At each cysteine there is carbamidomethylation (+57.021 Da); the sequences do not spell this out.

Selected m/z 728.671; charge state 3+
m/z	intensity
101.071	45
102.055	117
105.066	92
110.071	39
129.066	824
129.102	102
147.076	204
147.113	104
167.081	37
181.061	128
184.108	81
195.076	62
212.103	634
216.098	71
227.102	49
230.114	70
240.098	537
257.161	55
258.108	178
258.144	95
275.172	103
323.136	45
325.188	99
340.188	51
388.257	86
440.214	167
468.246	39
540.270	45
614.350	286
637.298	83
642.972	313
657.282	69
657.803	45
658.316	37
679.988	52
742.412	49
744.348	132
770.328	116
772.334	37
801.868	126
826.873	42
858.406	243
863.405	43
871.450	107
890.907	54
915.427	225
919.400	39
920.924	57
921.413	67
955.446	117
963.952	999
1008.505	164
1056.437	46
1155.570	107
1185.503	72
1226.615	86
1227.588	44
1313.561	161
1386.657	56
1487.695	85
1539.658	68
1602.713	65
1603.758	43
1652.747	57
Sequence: [Acetyl]-SQPNLDTCAFHEQPELQK - 99%
Mods: acetylation on the N-terminus
Elemental formula: C93H142N26O33S
Monoisotopic mass: 2182.9953 Da
Explained intensity: 71%
Bond coverage: 15 of 17
Order taken from the database: S1-Q2, P14-E15
Explained peaks: 963.952 = y16++, 212.103 = internal PN, 240.098 = b2-H2O, 642.972 = y16+++, 614.350 = y5, 858.406 = y14++, 915.427 = y15++, 258.108 = b2, 440.214 = internal PNLD, 1008.505 = y8, 1313.561 = b11, 744.348 = y12++, 801.868 = y13++, 955.446 = y16-NH3++, 102.055 = a1, 1155.570 = y9, 871.450 = y7, 147.113 = y1, 275.172 = y2, 129.102 = y1-H2O, 325.188 = internal PNL, 258.144 = y2-NH3, 388.257 = y3, 1226.615 = y10, 1487.695 = y12, 184.108 = internal PN-CO, 230.114 = a2, 657.282 = b11++, 1602.713 = y13, 1386.657 = y11, 257.161 = y2-H2O, 340.188 = internal PEL, 227.102 = internal PE, 742.412 = y6, 101.071 = immonium Q, 468.246 = internal QPEL, 110.071 = immonium H

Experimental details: Species: Homo sapiens. The proteins underwent trypsin digestion. How were the ions fragmented? By HCD.